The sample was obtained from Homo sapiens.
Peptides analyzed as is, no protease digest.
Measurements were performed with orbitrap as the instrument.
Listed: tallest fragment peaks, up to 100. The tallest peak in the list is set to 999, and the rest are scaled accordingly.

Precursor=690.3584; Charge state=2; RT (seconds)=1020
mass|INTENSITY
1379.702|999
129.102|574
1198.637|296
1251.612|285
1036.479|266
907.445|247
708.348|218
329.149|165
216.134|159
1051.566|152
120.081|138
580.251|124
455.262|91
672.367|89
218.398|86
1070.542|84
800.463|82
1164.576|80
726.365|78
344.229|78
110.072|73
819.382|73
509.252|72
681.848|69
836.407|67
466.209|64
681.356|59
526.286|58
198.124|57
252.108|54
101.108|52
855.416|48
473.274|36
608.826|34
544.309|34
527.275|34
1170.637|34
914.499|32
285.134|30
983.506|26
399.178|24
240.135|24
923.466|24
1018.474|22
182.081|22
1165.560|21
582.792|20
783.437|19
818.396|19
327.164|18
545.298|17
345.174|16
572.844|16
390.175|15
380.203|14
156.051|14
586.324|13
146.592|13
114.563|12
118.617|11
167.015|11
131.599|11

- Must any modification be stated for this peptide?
  Nope.

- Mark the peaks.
  - 182.081: y1 +Y
- 329.149: y2 +F
- 466.209: y3 +H
- 580.251: y5 +GG
- 708.348: y6 +K
- 836.407: y7 +Q
- 907.445: y8 +A
- 1036.479: y9 +E
- 1164.576: y10 +K
- 582.792: y10^2+
- 1251.612: y11 +S
- 216.134: b2 +KS
- 344.229: b3 +K
- 473.274: b4 +E
- 544.309: b5 +A
- 672.367: b6 +Q
- 800.463: b7 +K
- 914.499: b9 +GG
- 1051.566: b10 +H
- 526.286: b10^2+
- 1198.637: b11 +F
- 819.382: y7-NH3
- 1018.474: y9-H2O
- 198.124: b2-H2O
- 455.262: b4-H2O
- 783.437: b7-NH3
- 101.108: a1
- 1170.637: a11
- 681.356: precursor-H2O^2+
- 681.848: precursor-NH3^2+
- 1379.702: precursor
- 252.108: internal-GGH
- 285.134: internal-HF
- 327.164: internal-SKE-H2O
- 345.174: internal-SKE
- 380.203: internal-KGGH
- 399.178: internal-GGHF
- 110.072: imm. H
- 120.081: imm. F

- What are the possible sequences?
  KSKEAQKGGHFY
Confidence: 99%

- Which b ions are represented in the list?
  b2, b3, b4, b5, b6, b7, b9, b10 and b11.

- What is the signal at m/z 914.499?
  The peak at m/z 914.499 belongs to b9, i.e. the first 9 residues (KSKEAQKGG), charge 1+.

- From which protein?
  DNA mismatch repair protein Msh6 (MSH6, P52701), residues 155 to 166.

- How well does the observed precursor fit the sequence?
  A theoretical m/z of 690.3570 puts the error at +2.1 ppm.